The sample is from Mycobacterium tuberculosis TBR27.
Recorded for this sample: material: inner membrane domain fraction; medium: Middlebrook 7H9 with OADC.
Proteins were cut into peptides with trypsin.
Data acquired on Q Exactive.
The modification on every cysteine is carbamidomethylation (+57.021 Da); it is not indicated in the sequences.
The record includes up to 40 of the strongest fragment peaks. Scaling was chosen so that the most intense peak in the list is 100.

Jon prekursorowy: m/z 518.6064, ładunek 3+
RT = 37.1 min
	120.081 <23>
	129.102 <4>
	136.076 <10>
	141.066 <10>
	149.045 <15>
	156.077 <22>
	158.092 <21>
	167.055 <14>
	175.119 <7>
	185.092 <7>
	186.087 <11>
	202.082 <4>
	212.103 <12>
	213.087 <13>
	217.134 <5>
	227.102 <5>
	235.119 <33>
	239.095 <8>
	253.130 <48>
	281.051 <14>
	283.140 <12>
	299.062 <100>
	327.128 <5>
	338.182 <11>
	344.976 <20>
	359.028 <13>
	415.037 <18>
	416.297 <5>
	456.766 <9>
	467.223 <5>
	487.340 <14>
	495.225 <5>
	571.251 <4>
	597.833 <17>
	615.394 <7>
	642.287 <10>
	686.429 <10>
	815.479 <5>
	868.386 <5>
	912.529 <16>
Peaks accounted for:
- 416.297: y3+
- 487.340: y4+
- 615.394: y5+
- 686.429: y6+
- 815.479: y7+
- 912.529: y8+
- 456.766: y8++
- 597.833: y11++
- 571.251: b5+
- 642.287: b6+
- 868.386: b8+
- 129.102: y1-H2O+
- 217.134: a2+
- 283.140: int(PNA)
- 327.128: int(DPN)
- 495.225: int(PDPNA)
- 120.081: Imm-F
Proposed peptide: FPDPNAPEAQAIRK
Posterior probability: 0.99
Calculated monoisotopic mass: 1552.7998 Da
Bond coverage: 8 of 13
Source protein: Biotin-dependent long chain acyl-coenzyme A carboxylase beta4 subunit (accD4, O53578)
Organism: Mycobacterium tuberculosis
Order not shown by the fragments: F1-D3, P4-N5, I12-K14